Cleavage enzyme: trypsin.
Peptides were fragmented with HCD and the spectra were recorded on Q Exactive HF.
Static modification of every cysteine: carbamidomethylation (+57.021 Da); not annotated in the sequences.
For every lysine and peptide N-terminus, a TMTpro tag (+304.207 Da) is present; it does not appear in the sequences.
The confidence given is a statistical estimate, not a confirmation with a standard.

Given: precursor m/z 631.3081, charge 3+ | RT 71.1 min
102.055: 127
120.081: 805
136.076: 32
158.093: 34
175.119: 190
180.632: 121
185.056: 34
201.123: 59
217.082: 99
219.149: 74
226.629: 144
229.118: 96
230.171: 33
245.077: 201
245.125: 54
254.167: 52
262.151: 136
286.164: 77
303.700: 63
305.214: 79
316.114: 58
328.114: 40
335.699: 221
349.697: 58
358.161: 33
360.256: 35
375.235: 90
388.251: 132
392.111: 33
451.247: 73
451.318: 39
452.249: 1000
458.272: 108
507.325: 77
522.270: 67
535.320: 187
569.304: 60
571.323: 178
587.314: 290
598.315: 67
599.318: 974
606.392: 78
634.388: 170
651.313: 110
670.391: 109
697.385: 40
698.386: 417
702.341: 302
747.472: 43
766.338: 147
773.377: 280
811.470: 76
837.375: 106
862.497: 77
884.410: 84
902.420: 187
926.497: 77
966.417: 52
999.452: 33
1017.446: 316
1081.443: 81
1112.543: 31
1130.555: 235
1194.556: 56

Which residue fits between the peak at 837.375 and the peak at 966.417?
Gap 129.042: glutamate (E), residue mass 129.043.

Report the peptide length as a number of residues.
A total of 13 residues.

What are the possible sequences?
M(+15.99)FVLDEADEM(+15.99)LSR, 0.99

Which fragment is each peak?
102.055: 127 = imm. E
120.081: 805 = imm. F
136.076: 32 = n/a
158.093: 34 = y1-NH3
175.119: 190 = y1
180.632: 121 = n/a
185.056: 34 = n/a
201.123: 59 = int(LS)
217.082: 99 = int(DE-CO)
219.149: 74 = n/a
226.629: 144 = n/a
229.118: 96 = int(LD)
230.171: 33 = n/a
245.077: 201 = int(DE)
245.125: 54 = y2-NH3
254.167: 52 = n/a
262.151: 136 = y2
286.164: 77 = n/a
303.700: 63 = n/a
305.214: 79 = cleaved tag
316.114: 58 = int(DEA)
328.114: 40 = n/a
335.699: 221 = n/a
349.697: 58 = n/a
358.161: 33 = int(LDE)
360.256: 35 = n/a
375.235: 90 = y3
388.251: 132 = n/a
392.111: 33 = int(DEM(+15.99))
451.247: 73 = n/a
451.318: 39 = n/a
452.249: 1000 = b1
458.272: 108 = y4-CH4SO
507.325: 77 = n/a
522.270: 67 = y4
535.320: 187 = b2-CH4SO
569.304: 60 = n/a
571.323: 178 = a2
587.314: 290 = y5-CH4SO
598.315: 67 = n/a
599.318: 974 = b2
606.392: 78 = n/a
634.388: 170 = b3-CH4SO
651.313: 110 = y5
670.391: 109 = a3
697.385: 40 = n/a
698.386: 417 = b3
702.341: 302 = y6-CH4SO
747.472: 43 = b4-CH4SO
766.338: 147 = y6
773.377: 280 = y7-CH4SO
811.470: 76 = b4
837.375: 106 = y7
862.497: 77 = b5-CH4SO
884.410: 84 = n/a
902.420: 187 = y8-CH4SO
926.497: 77 = b5
966.417: 52 = y8
999.452: 33 = n/a
1017.446: 316 = y9-CH4SO
1081.443: 81 = y9
1112.543: 31 = n/a
1130.555: 235 = n/a
1194.556: 56 = n/a

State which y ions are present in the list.
y1, y2, y3, y4, y5, y6, y7, y8 and y9.

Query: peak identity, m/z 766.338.
m/z: 766.338 | Ion: y6 | Description: the last 6 residues (DEMLSR), charge 1+

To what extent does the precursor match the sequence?
The m/z should be 631.3082 in theory, so the error is -0.2 ppm.